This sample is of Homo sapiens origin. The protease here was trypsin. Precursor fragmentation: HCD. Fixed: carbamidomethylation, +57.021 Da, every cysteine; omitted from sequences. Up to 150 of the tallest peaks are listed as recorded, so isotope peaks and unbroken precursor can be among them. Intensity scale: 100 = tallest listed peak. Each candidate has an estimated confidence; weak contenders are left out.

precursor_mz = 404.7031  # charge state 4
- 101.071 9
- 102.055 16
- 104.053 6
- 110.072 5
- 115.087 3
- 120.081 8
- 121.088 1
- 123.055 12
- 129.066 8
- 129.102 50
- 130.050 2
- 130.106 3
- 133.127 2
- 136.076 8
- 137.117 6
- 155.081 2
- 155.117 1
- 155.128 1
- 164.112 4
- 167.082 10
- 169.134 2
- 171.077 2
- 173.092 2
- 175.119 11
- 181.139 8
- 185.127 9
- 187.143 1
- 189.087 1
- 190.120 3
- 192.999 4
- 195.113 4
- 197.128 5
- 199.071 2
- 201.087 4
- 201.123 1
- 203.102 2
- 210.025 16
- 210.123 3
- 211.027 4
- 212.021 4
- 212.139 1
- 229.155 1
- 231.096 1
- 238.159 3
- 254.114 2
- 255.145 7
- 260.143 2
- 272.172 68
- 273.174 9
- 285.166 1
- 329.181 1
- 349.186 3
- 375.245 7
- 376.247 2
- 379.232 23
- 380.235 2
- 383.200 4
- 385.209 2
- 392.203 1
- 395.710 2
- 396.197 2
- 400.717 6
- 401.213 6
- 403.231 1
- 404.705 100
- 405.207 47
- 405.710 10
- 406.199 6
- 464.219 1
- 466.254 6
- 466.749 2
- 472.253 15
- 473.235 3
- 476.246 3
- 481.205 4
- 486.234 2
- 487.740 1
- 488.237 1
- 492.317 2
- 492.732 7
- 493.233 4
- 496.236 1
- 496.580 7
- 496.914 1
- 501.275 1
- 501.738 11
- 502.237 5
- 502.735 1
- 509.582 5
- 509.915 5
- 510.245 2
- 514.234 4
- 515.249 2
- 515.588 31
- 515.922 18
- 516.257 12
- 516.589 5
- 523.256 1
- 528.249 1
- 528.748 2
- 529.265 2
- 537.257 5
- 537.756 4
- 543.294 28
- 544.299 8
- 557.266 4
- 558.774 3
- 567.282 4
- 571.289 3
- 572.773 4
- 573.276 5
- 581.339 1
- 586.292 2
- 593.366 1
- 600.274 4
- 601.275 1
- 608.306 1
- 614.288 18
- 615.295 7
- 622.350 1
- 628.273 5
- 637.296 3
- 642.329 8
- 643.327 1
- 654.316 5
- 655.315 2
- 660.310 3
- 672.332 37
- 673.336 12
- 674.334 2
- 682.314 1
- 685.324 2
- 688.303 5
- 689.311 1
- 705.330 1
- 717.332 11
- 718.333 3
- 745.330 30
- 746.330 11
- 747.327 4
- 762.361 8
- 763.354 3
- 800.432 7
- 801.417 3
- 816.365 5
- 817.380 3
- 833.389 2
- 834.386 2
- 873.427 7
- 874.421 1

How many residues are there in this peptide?
A total of 15 residues.

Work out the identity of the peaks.
175.119 is y1 +R; 272.172 is y2 +P; 401.213 is y3 +E; 472.253 is y4 +A; 543.294 is y5 +A; 672.332 is y6 +E; 800.432 is y7 +K; 400.717 is y7(2+); 496.580 is y13(3+); 515.588 is y14(3+) +G; 129.066 is b2 +AG; 614.288 is b6; 685.324 is b7 +A; 816.365 is b8 +M; 537.257 is b10(2+) +KE; 572.773 is b11(2+) +A; 255.145 is y2-NH3; 383.200 is y3-H2O; 654.316 is y6-H2O; 392.203 is y7-NH3(2+); 557.266 is y10-H2O(2+); 464.219 is b9-NH3(2+); 528.249 is b10-H2O(2+); 528.748 is b10-NH3(2+); 101.071 is a2; 586.292 is a6; 404.705 is p(4+); 173.092 is EA-CO internal; 201.087 is EA internal; 260.143 is MK internal; 285.166 is GAR internal; 329.181 is KEA internal; 486.234 is AREE internal; 102.055 is immonium E; 104.053 is immonium M; 273.174 is y2 isotope; 496.914 is y13(3+) isotope; 515.922 is y14(3+) isotope; 516.257 is y14(3+) 2nd isotope; 516.589 is y14(3+) 3rd isotope; 537.756 is b10(2+) isotope; 544.299 is y5 isotope; 573.276 is b11(2+) isotope; 615.295 is b6 isotope; 655.315 is y6-H2O isotope; 673.336 is y6 isotope; 674.334 is y6 2nd isotope

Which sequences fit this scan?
{"AGAREEAMKEAAEPR": 0.99}

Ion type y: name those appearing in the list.
y1, y2, y3, y4, y5, y6, y7, y13 and y14.

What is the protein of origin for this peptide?
1-phosphatidylinositol 4,5-bisphosphate phosphodiesterase beta-2 (PLCB2, Q00722), residues 871 to 885.

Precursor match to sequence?
The m/z should be 404.7019 in theory, so the error is +3.0 ppm.

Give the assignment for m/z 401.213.
For m/z 401.213, the assignment is y3: the last 3 residues (EPR), charge 1+.